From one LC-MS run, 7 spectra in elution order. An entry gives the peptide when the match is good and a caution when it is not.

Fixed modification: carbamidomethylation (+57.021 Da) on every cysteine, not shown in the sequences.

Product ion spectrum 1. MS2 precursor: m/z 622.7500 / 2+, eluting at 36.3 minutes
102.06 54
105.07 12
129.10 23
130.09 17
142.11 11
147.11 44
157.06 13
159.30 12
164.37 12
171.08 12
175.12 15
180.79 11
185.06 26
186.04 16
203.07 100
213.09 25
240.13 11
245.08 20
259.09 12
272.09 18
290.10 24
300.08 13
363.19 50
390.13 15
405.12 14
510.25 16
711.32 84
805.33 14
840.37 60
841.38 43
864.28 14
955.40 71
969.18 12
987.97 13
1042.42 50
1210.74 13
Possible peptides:
#1 SN[+0.9840]SDESNFSEK | 0.99
Formula: C49H73N13O25
Species: Homo sapiens
Measured neutral mass: 1243.485 Da
Peak identities:
102.06 54 E immonium
105.07 12 ?
129.10 23 y1-H2O
130.09 17 y1-NH3
142.11 11 ?
147.11 44 y1
157.06 13 ?
159.30 12 ?
164.37 12 ?
171.08 12 ?
175.12 15 ?
180.79 11 ?
185.06 26 b2-H2O
186.04 16 b2-NH3
203.07 100 b2
213.09 25 ?
240.13 11 ?
245.08 20 int DE
259.09 12 ?
272.09 18 b3-H2O
290.10 24 b3
300.08 13 ?
363.19 50 y3
390.13 15 ?
405.12 14 b4
510.25 16 y4
711.32 84 y6
805.33 14 ?
840.37 60 y7
841.38 43 ?
864.28 14 ?
955.40 71 y8
969.18 12 ?
987.97 13 ?
1042.42 50 y9
1210.74 13 ?

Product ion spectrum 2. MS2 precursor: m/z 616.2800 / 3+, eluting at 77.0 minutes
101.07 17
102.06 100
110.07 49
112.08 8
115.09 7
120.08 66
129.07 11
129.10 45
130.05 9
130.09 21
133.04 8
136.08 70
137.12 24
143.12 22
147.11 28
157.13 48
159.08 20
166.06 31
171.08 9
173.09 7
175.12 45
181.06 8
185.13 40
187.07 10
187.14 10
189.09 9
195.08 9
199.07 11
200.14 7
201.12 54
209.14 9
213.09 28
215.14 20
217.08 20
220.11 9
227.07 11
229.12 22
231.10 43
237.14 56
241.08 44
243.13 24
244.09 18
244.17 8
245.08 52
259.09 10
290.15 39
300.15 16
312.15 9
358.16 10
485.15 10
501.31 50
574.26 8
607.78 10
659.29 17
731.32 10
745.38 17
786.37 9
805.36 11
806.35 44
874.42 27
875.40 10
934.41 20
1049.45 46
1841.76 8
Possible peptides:
#1 EEEDIEDIEEN[+0.9840]TRPK | 0.90
Formula: C75H119N19O35
Measured neutral mass: 1845.818 Da
Peak identities:
101.07 17 ?
102.06 100 a1
110.07 49 ?
112.08 8 ?
115.09 7 ?
120.08 66 ?
129.07 11 ?
129.10 45 y1-H2O
130.05 9 ?
130.09 21 y1-NH3
133.04 8 ?
136.08 70 ?
137.12 24 ?
143.12 22 ?
147.11 28 y1
157.13 48 ?
159.08 20 ?
166.06 31 ?
171.08 9 ?
173.09 7 ?
175.12 45 ?
181.06 8 ?
185.13 40 ?
187.07 10 ?
187.14 10 ?
189.09 9 ?
195.08 9 ?
199.07 11 ?
200.14 7 ?
201.12 54 ?
209.14 9 ?
213.09 28 ?
215.14 20 ?
217.08 20 ?
220.11 9 ?
227.07 11 ?
229.12 22 ?
231.10 43 a2
237.14 56 ?
241.08 44 b2-H2O
243.13 24 ?
244.09 18 ?
244.17 8 y2
245.08 52 ?
259.09 10 b2
290.15 39 ?
300.15 16 ?
312.15 9 ?
358.16 10 int EDI
485.15 10 b4-H2O
501.31 50 y4
574.26 8 ?
607.78 10 y10-NH3(2+)
659.29 17 ?
731.32 10 ?
745.38 17 y6
786.37 9 y13-NH3(2+)
805.36 11 ?
806.35 44 ?
874.42 27 y7
875.40 10 ?
934.41 20 ?
1049.45 46 ?
1841.76 8 ?

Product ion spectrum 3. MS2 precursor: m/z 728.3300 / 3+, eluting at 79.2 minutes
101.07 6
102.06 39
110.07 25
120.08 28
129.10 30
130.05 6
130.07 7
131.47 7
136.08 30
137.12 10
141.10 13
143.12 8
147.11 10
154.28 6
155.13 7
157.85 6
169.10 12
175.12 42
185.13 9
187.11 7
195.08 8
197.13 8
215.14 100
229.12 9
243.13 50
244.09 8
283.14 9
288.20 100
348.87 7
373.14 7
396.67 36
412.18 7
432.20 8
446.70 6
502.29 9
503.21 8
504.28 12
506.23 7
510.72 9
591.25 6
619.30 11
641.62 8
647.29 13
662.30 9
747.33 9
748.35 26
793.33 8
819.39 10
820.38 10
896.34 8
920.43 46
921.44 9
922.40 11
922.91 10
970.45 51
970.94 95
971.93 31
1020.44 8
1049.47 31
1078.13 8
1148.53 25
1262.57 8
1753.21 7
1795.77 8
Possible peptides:
#1 LEPAN[+0.9840]EEHNVETAEDSEIR | 0.75
#2 LEPANEEHN[+0.9840]VETAEDSEIR | 0.25
Species: Homo sapiens
Measured neutral mass: 2181.968 Da
Peak identities (best match):
101.07 6 ?
102.06 39 E immonium
110.07 25 H immonium
120.08 28 ?
129.10 30 ?
130.05 6 ?
130.07 7 ?
131.47 7 ?
136.08 30 ?
137.12 10 ?
141.10 13 int PA-CO
143.12 8 ?
147.11 10 ?
154.28 6 ?
155.13 7 ?
157.85 6 ?
169.10 12 int PA
175.12 42 y1
185.13 9 ?
187.11 7 ?
195.08 8 ?
197.13 8 ?
215.14 100 a2
229.12 9 int VE
243.13 50 b2
244.09 8 ?
283.14 9 ?
288.20 100 y2
348.87 7 ?
373.14 7 ?
396.67 36 ?
412.18 7 ?
432.20 8 ?
446.70 6 ?
502.29 9 ?
503.21 8 ?
504.28 12 y4
506.23 7 ?
510.72 9 ?
591.25 6 ?
619.30 11 y5
641.62 8 ?
647.29 13 ?
662.30 9 ?
747.33 9 ?
748.35 26 y6
793.33 8 ?
819.39 10 y7
820.38 10 y14-H2O(2+)
896.34 8 ?
920.43 46 y8
921.44 9 ?
922.40 11 y16(2+)
922.91 10 ?
970.45 51 ?
970.94 95 y17(2+)
971.93 31 ?
1020.44 8 ?
1049.47 31 y9
1078.13 8 ?
1148.53 25 y10
1262.57 8 y11
1753.21 7 ?
1795.77 8 ?

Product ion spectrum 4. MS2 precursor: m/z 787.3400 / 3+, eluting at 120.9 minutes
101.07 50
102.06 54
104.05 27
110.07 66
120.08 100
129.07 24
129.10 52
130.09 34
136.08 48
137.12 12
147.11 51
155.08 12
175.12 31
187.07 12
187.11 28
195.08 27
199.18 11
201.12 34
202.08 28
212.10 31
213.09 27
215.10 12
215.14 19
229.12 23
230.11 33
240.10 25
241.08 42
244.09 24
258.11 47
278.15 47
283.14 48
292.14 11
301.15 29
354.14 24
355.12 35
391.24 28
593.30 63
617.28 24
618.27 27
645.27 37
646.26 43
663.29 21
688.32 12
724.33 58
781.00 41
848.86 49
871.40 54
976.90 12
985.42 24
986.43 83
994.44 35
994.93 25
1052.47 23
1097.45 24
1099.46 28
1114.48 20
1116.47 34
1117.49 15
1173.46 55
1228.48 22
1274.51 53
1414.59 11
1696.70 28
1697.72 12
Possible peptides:
#1 QENPGHPGGAGGGEQDFMSDLMK via the M+1 peak | 0.90
Formula: C97H147N29O36S2
Species: Homo sapiens
Measured neutral mass: 2358.998 Da (M+1 peak)
Peak identities:
101.07 50 a1
102.06 54 E immonium
104.05 27 M immonium
110.07 66 H immonium
120.08 100 F immonium
129.07 24 int GA
129.10 52 y1-H2O
130.09 34 y1-NH3
136.08 48 ?
137.12 12 ?
147.11 51 y1
155.08 12 int PG
175.12 31 ?
187.07 12 int GE
187.11 28 ?
195.08 27 ?
199.18 11 ?
201.12 34 int DL-CO
202.08 28 ?
212.10 31 int NP
213.09 27 ?
215.10 12 ?
215.14 19 ?
229.12 23 int DL
230.11 33 a2
240.10 25 b2-H2O
241.08 42 b2-NH3
244.09 24 int EN
258.11 47 b2
278.15 47 y2
283.14 48 int PGGA
292.14 11 int PGH
301.15 29 ?
354.14 24 b3-H2O
355.12 35 b3-NH3
391.24 28 y3
593.30 63 y5
617.28 24 ?
618.27 27 ?
645.27 37 b6-H2O
646.26 43 b6-NH3
663.29 21 b6
688.32 12 ?
724.33 58 y6
781.00 41 prec-H2O(3+)
848.86 49 y17(2+)
871.40 54 y7
976.90 12 ?
985.42 24 b11-NH3
986.43 83 y8
994.44 35 y20(2+)
994.93 25 ?
1052.47 23 ?
1097.45 24 y9-NH3
1099.46 28 b13-NH3
1114.48 20 y9
1116.47 34 b13
1117.49 15 ?
1173.46 55 ?
1228.48 22 b14-NH3
1274.51 53 ?
1414.59 11 y13
1696.70 28 ?
1697.72 12 ?

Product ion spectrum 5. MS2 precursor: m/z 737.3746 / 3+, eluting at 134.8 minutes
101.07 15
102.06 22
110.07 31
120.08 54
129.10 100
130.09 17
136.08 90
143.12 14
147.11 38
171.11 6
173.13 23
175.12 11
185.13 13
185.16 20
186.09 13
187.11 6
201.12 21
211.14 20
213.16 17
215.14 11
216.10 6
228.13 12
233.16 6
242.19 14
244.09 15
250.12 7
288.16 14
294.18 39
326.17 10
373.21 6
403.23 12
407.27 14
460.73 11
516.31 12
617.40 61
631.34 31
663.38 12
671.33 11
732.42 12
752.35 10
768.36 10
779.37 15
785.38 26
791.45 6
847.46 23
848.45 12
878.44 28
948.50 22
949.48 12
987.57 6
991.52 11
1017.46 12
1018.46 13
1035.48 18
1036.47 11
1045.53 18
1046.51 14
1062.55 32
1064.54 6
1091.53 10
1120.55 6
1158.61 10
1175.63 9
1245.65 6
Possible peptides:
#1 LKN[+0.9840]DQANYSLNTDDPLIFK | 0.55
#2 LKNDQ[+0.9840]ANYSLNTDDPLIFK | 0.40
Species: Homo sapiens
Measured neutral mass: 2209.102 Da
Peak identities (best match):
101.07 15 Q immonium
102.06 22 ?
110.07 31 ?
120.08 54 F immonium
129.10 100 y1-H2O
130.09 17 y1-NH3
136.08 90 Y immonium
143.12 14 ?
147.11 38 y1
171.11 6 ?
173.13 23 int SL-CO
175.12 11 ?
185.13 13 ?
185.16 20 ?
186.09 13 int AN
187.11 6 ?
201.12 21 int SL
211.14 20 int PL
213.16 17 ?
215.14 11 ?
216.10 6 int NT
228.13 12 int LN
233.16 6 ?
242.19 14 b2
244.09 15 int DQ
250.12 7 ?
288.16 14 ?
294.18 39 y2
326.17 10 int DPL
373.21 6 ?
403.23 12 ?
407.27 14 y3
460.73 11 ?
516.31 12 ?
617.40 61 y5
631.34 31 ?
663.38 12 ?
671.33 11 b6
732.42 12 y6
752.35 10 ?
768.36 10 b7-NH3
779.37 15 ?
785.38 26 b7
791.45 6 ?
847.46 23 y7
848.45 12 ?
878.44 28 ?
948.50 22 y8
949.48 12 ?
987.57 6 ?
991.52 11 ?
1017.46 12 b9-H2O
1018.46 13 b9-NH3
1035.48 18 b9
1036.47 11 ?
1045.53 18 y9-NH3
1046.51 14 ?
1062.55 32 y9
1064.54 6 ?
1091.53 10 ?
1120.55 6 ?
1158.61 10 y10-NH3
1175.63 9 y10
1245.65 6 ?

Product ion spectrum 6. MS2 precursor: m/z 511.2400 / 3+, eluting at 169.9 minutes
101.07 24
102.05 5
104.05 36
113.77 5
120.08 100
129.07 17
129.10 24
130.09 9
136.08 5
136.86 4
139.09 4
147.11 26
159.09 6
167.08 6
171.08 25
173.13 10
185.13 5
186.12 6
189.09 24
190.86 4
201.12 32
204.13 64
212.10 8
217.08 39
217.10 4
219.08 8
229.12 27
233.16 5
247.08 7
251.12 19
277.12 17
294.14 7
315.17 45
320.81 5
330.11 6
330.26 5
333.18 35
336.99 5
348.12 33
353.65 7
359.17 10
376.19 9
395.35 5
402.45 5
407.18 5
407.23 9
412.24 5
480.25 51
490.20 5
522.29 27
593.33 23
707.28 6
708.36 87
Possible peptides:
#1 TDMFQ[+0.9840]TVDLFEGK | 0.75
#2 TDMFQTVDLFEGK via the M+1 peak | 0.25
Species: Homo sapiens
Measured neutral mass: 1530.698 Da
Peak identities (best match):
101.07 24 ?
102.05 5 E immonium
104.05 36 M immonium
113.77 5 ?
120.08 100 F immonium
129.07 17 ?
129.10 24 y1-H2O
130.09 9 y1-NH3
136.08 5 ?
136.86 4 ?
139.09 4 ?
147.11 26 y1
159.09 6 ?
167.08 6 ?
171.08 25 ?
173.13 10 int TV-CO
185.13 5 ?
186.12 6 y2-H2O
189.09 24 a2
190.86 4 ?
201.12 32 int TV
204.13 64 y2
212.10 8 ?
217.08 39 b2
217.10 4 ?
219.08 8 int DM-CO
229.12 27 int DL
233.16 5 ?
247.08 7 int DM
251.12 19 ?
277.12 17 int FQ[+0.9840]
294.14 7 ?
315.17 45 y3-H2O
320.81 5 ?
330.11 6 b3-H2O
330.26 5 ?
333.18 35 y3
336.99 5 ?
348.12 33 b3
353.65 7 ?
359.17 10 ?
376.19 9 int DLF
395.35 5 ?
402.45 5 ?
407.18 5 ?
407.23 9 ?
412.24 5 ?
480.25 51 y4
490.20 5 ?
522.29 27 ?
593.33 23 y5
707.28 6 ?
708.36 87 y6

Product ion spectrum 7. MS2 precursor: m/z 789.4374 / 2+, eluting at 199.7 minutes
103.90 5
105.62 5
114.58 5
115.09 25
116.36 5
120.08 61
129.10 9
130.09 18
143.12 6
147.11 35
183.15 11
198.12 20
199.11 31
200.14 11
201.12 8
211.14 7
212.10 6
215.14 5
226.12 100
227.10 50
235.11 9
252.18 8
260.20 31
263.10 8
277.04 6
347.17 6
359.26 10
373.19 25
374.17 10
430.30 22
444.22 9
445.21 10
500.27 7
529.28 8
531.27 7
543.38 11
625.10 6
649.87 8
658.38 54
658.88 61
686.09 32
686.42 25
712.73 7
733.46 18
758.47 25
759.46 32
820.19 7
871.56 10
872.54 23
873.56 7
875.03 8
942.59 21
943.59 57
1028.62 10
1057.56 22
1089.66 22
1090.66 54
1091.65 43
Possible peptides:
#1 FDPQFALTN[+0.9840]IAVLK | 0.90
#2 FDPQ[+0.9840]FALTNIAVLK | 0.05
Formula: C75H116N16O21
Species: Homo sapiens
Measured neutral mass: 1576.860 Da
Peak identities (best match):
103.90 5 ?
105.62 5 ?
114.58 5 ?
115.09 25 ?
116.36 5 ?
120.08 61 F immonium
129.10 9 y1-H2O
130.09 18 y1-NH3
143.12 6 ?
147.11 35 y1
183.15 11 ?
198.12 20 ?
199.11 31 ?
200.14 11 ?
201.12 8 ?
211.14 7 ?
212.10 6 ?
215.14 5 ?
226.12 100 ?
227.10 50 ?
235.11 9 a2
252.18 8 ?
260.20 31 y2
263.10 8 b2
277.04 6 ?
347.17 6 ?
359.26 10 y3
373.19 25 int PQF
374.17 10 ?
430.30 22 y4
444.22 9 int PQFA
445.21 10 ?
500.27 7 ?
529.28 8 ?
531.27 7 ?
543.38 11 y5
625.10 6 ?
649.87 8 y12-NH3(2+)
658.38 54 y12(2+)
658.88 61 y12(2+)+i
686.09 32 ?
686.42 25 ?
712.73 7 ?
733.46 18 ?
758.47 25 ?
759.46 32 y7
820.19 7 ?
871.56 10 ?
872.54 23 y8
873.56 7 ?
875.03 8 ?
942.59 21 ?
943.59 57 y9
1028.62 10 ?
1057.56 22 ?
1089.66 22 ?
1090.66 54 y10
1091.65 43 ?

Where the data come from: Origin (species): Homo sapiens. Sample conditions: material: formalin-fixed paraffin-embedded tumor tissue; clinical group: diffuse large B-cell lymphoma; mixed: patient tumor and super-SILAC cell line standard; extract: tryptic peptides, strong anion exchange fractionation. Cleavage enzyme: trypsin. Which fragmentation method? HCD.